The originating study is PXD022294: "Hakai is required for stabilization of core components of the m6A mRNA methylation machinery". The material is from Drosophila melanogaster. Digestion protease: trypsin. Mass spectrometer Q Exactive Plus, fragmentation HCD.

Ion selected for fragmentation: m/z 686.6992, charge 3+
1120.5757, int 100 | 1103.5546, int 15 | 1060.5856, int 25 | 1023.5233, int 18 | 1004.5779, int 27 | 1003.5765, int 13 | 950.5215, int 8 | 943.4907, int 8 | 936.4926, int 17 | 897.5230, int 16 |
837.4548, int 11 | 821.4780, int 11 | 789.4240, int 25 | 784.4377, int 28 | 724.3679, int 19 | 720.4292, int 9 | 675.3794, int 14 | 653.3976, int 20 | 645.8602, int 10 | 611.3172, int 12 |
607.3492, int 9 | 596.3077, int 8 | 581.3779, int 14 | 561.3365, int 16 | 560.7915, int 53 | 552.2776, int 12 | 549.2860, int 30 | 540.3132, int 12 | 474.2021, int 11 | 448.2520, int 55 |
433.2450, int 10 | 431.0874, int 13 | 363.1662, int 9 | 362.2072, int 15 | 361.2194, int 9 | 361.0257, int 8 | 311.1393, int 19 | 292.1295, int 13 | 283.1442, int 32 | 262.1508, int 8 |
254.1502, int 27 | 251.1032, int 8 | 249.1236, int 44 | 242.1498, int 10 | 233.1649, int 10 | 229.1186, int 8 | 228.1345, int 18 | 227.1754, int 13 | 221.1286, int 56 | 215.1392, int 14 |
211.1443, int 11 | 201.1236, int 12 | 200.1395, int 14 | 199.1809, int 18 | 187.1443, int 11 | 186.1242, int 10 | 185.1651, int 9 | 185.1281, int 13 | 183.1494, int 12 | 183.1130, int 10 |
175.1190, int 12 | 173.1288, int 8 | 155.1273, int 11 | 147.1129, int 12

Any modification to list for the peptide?
No modifications to list.

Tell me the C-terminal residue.
Arginine, R.

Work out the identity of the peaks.
| m/z | ion |
|---|---|
| 175.1190 | y1 +R |
| 262.1508 | y2 +S |
| 361.2194 | y3 +V |
| 448.2520 | y4 +S |
| 561.3365 | y5 +I |
| 675.3794 | y6 +N |
| 789.4240 | y7 +N |
| 936.4926 | y8 +F |
| 1023.5233 | y9 +S |
| 1120.5757 | y10 +P |
| 560.7915 | y10^2+ |
| 611.3172 | y11^2+ +T |
| 249.1236 | b2 +TF |
| 362.2072 | b3 +I |
| 433.2450 | b4 +A |
| 596.3077 | b5 +Y |
| 724.3679 | b6 +Q |
| 837.4548 | b7 +L |
| 1103.5546 | y10-17 |
| 552.2776 | y10-17^2+ |
| 221.1286 | a2 |
| 173.1288 | internal-IS-28 |
| 183.1130 | internal-IS-18 |
| 185.1281 | internal-IA |
| 187.1443 | internal-LT-28 |
| 200.1395 | internal-NI-28 |
| 201.1236 | internal-IS |
| 215.1392 | internal-LT |
| 228.1345 | internal-NI |
| 242.1498 | internal-QL |
| 292.1295 | internal-YQ |
| 363.1662 | internal-AYQ |

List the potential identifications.
TFIAYQLTPSFNNISVSR 90%
Probable second peptide in the scan: YKPESDDLSAETIEAFLK, charge 3, m/z 686.01; its peaks: y1 147.1129, y5 607.3492, y6 720.4292, y7 821.4780, y8 950.5215